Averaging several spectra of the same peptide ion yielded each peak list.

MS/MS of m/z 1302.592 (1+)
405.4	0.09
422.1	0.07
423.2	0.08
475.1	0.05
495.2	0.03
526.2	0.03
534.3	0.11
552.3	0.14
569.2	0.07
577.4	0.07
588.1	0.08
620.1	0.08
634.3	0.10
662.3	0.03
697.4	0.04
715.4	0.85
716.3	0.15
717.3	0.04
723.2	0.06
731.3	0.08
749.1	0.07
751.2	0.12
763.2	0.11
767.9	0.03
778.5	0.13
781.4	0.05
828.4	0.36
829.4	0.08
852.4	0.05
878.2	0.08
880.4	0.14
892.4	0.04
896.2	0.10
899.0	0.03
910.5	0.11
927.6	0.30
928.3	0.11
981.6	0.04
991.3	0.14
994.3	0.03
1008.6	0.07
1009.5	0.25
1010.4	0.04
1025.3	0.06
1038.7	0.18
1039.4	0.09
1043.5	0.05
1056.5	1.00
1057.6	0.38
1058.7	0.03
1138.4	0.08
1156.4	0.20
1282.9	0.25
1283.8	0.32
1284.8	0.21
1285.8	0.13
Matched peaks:
534.3	y_4-18
552.3	y_4
715.4	y_5
716.3	y_5 iso1
828.4	y_6
829.4	y_6 iso1
880.4	b_7
910.5	y_7-17
927.6	y_7
991.3	b_8-18
1009.5	b_8
1010.4	b_8 iso1
1056.5	y_8
1057.6	y_8 iso1
1138.4	b_9-18
1156.4	b_9
Ranked matches:
#1 MDEVIYEEFK: very strong
Mods: none; Calculated mass: 1301.5850 Da; Backbone bonds with an ion: 8 of 9; Source protein: Transcription termination factor Rho (rho, P0AG30); Residues: 327-336; Order taken from the database: M1-D2

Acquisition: Species: Escherichia coli. Fragmentation: CID. Fragment tolerance: 0.5 m/z.